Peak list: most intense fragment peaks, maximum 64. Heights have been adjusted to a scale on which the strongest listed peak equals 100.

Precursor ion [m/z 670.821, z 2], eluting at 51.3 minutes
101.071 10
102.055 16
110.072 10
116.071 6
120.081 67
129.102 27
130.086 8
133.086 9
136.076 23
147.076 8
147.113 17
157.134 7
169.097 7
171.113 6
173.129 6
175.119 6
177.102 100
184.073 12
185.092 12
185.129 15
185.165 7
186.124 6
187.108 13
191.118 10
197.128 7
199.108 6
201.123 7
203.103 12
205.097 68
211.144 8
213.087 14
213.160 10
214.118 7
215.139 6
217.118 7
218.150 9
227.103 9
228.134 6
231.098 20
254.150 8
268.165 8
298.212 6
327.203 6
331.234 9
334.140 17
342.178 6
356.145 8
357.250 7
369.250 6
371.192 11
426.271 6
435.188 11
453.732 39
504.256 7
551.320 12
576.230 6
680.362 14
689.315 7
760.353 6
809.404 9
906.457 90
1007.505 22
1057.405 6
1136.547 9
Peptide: GFETPEEGYLAK (99%)
Source protein: Dihydrolipoyllysine-residue acetyltransferase component of pyruvate dehydrogenase complex, mitochondrial (dlat-1, Q19749); Location: 122-133; Species: Caenorhabditis elegans; Measured neutral mass: 1339.627 Da; Residues the ladder does not order: G1-F2, G8-Y9
Fragment ions:
102.055,imm. E
120.081,imm. F
129.102,y1-H2O
130.086,y1-NH3
136.076,imm. Y
147.113,y1
157.134,internal-LA-CO
171.113,internal-TP-CO
177.102,a2
185.129,internal-LA
199.108,internal-TP
201.123,y2-NH3
203.103,internal-ET-CO
205.097,b2
213.087,internal-ET-H2O
218.150,y2
227.103,internal-PE
231.098,internal-ET
331.234,y3
334.140,b3
356.145,internal-PEE
435.188,b4
453.732,y8++
504.256,y9++
551.320,y5
576.230,internal-PEEGY
680.362,y6
689.315,internal-PEEGYL
809.404,y7
906.457,y8
1007.505,y9
1136.547,y10

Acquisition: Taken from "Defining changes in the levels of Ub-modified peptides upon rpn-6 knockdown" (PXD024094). The sample was obtained from Caenorhabditis elegans. Study of how proteasome loss changes ubiquitinated peptides in young adult Caenorhabditis elegans. Day-5 adult worms were fed control vector RNAi or rpn-6 RNAi, and diGly-modified peptides were enriched and quantified label-free. Worms lysed in urea, trypsin digested, diGly (K-ε-GG) antibody enrichment of Ub-peptides, C18 StageTip cleanup, label-free LC-MS/MS on Q Exactive Plus. Sample details: material: whole worms; genotype: wild type; time: day 5 of adulthood; extract: diGly (K-ε-GG) peptide enrichment; treatment: vector RNAi (control). Digestion: trypsin. Fragmentation technique: HCD.